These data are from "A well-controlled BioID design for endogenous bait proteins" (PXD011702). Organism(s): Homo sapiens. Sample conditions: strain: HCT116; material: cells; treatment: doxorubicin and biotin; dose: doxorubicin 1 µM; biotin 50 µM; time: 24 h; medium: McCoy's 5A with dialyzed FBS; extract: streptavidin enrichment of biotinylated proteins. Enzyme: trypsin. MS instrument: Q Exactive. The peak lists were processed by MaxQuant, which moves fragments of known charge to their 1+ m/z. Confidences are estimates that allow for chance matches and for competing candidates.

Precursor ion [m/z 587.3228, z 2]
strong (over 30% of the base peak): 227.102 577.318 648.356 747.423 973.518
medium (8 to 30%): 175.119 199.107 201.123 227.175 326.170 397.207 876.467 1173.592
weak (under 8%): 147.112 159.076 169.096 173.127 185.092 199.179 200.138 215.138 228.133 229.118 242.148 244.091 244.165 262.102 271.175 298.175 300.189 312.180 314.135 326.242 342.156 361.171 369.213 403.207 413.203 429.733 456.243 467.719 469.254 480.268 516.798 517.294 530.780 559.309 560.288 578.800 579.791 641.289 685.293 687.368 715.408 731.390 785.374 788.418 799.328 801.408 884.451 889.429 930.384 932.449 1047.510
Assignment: LSPEVAPPAHR
Chance of being right: 99%
Modifications: none; Chemical formula: C52H84N16O15; Mass error: +0.7 ppm; Bonds covered: 9 of 10; From protein: Smad nuclear-interacting protein 1 (SNIP1, Q8TAD8); Neutral mass: 1172.631 Da
Ion assignments: 169.096 -> internal AP, 173.127 -> a2, 175.119 -> y1, 185.092 -> internal SP, 199.107 -> internal PE-CO, 201.123 -> b2, 227.102 -> internal PE, 229.118 -> internal EV, 298.175 -> b3, 312.180 -> y2, 314.135 -> internal SPE, 326.170 -> internal PEV, 397.207 -> internal PEVA, 403.207 -> internal PPAH, 413.203 -> internal SPEV, 429.733 -> y8-H2O++, 480.268 -> y4, 530.780 -> y10++, 560.288 -> y5-NH3, 577.318 -> y5, 648.356 -> y6, 747.423 -> y7, 876.467 -> y8, 973.518 -> y9